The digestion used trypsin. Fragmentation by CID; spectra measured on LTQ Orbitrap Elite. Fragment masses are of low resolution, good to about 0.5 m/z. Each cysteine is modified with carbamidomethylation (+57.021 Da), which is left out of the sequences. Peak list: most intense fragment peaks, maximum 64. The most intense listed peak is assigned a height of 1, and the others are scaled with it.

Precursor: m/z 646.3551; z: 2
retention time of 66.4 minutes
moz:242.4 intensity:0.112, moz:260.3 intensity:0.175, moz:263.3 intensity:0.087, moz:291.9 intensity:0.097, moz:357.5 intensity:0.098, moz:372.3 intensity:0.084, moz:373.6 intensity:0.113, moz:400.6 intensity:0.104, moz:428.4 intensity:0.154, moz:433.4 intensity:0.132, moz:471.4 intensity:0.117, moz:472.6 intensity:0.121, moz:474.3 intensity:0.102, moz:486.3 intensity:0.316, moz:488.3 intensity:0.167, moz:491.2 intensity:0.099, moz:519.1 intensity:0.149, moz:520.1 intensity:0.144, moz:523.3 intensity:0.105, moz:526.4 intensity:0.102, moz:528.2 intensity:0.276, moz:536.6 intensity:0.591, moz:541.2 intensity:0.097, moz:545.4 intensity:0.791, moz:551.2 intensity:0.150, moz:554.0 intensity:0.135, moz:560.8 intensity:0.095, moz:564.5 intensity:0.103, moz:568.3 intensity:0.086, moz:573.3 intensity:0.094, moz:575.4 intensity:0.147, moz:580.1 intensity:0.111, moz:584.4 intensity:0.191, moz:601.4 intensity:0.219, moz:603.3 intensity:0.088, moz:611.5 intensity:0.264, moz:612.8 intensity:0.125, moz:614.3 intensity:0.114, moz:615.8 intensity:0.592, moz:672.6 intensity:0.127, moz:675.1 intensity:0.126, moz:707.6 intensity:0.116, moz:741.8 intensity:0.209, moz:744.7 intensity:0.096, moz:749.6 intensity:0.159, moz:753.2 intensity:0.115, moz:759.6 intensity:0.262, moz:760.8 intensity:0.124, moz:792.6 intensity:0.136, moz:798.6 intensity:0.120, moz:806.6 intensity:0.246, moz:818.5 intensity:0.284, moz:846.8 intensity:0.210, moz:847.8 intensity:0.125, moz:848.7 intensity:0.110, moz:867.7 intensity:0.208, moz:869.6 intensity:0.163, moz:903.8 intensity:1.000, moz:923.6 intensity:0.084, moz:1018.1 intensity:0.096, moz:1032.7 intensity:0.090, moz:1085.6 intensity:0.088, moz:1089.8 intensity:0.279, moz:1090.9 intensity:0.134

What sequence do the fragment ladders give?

The precursor has m/z 646.3551 and charge 2+, which gives a neutral mass of 1290.696 Da.

The y-ion series, read from the C-terminus, with a start of 19.018 (water plus a proton):
y2 260.3: +241.3 = a mass that would fit K/Q + L/I
y4 486.3: +226.0 = a mass that would fit E + P, or L/I + L/I
y5 672.6: +186.3 = W
y6 759.6: +87.0 = S
y7 846.8: +87.2 = S
y8 903.8: +57.0 = G
y9 1089.8: +186.0 = W
Last y ion to whole peptide (MH+): 201.9 = a mass that would fit A + M, or D + S, or T + T

The b-ion series, read from the N-terminus, with a start of 1.007 (one proton):
b(n) 806.6: +805.6 = an unresolved gap
b(n) 1032.7: +226.1 = a mass that would fit E + P, or L/I + L/I
Remaining mass between the last b ion and MH+ - H2O: 241.0 = a mass that would fit K/Q + L/I

That gives <gap 201.9>WGSSW<gap 226.1><gap 241.3>; these steps do not settle the rest.

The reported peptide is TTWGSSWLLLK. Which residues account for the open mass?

TT weighs 202.095, for the gap of 201.9.
LL weighs 226.168, for the gap of 226.1.
LK weighs 241.179, for the gap of 241.3.
The whole peptide comes to 1290.697 Da, against 1290.696 measured.

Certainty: near certain, 99%
Peaks accounted for:
y2	260.3
y4	486.3
y5	672.6
y6	759.6
y7	846.8
y8	903.8
y9	1089.8
y9++	545.4
b7	806.6
b9	1032.7
y2-H2O	242.4
y9-H2O++	536.6
b4-H2O	428.4
y6 isotope	760.8
y7 isotope	847.8
y9 isotope	1090.9